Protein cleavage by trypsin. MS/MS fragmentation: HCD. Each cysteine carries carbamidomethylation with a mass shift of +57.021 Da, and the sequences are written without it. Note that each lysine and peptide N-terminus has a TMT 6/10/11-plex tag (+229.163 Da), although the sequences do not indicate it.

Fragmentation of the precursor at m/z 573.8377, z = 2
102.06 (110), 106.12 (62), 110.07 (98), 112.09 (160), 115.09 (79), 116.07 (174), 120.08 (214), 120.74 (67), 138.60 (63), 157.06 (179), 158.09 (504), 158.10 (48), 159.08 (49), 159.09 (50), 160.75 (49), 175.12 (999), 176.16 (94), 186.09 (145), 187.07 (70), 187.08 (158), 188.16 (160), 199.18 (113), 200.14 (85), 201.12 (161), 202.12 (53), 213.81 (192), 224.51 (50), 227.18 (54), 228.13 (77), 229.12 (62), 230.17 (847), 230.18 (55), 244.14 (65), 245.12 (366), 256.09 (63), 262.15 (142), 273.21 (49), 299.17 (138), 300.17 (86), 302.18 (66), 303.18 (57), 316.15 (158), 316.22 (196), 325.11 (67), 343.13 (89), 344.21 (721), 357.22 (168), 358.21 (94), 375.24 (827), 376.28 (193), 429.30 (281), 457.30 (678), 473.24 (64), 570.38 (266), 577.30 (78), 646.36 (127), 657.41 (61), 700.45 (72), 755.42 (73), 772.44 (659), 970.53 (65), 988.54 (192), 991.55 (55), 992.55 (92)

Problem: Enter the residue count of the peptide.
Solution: Length: 8 residues.

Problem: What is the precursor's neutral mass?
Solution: Subtract 1.00728 from the m/z and multiply the result by 2: 1145.661 Da.

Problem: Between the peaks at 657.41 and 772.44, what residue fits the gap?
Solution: A gap of 115.03 fits aspartate (D), residue mass 115.03.

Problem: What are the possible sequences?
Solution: NLISDISR - 0.99

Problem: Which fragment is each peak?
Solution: y_1 = 175.12, cleaved tag = 230.17, y_3 = 375.24, b_1 = 344.21, b_2 = 457.30, b_5 = 772.44, y_1-NH3 = 158.09, y_2-NH3 = 245.12, a_2 = 429.30, b_3 = 570.38, a_1 = 316.22, y_3-H2O = 357.22, int(IS) = 201.12, imm(R-NH3) = 112.09, int(ISD) = 316.15, y_2 = 262.15, int(LI-CO) = 199.18, y_3-NH3 = 358.21, y_5 = 577.30, b_5-NH3 = 755.42, y_2-H2O = 244.14, y_4-NH3 = 473.24, int(DI) = 229.12, b_4 = 657.41, int(LI) = 227.18

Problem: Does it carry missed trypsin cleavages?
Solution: No, none.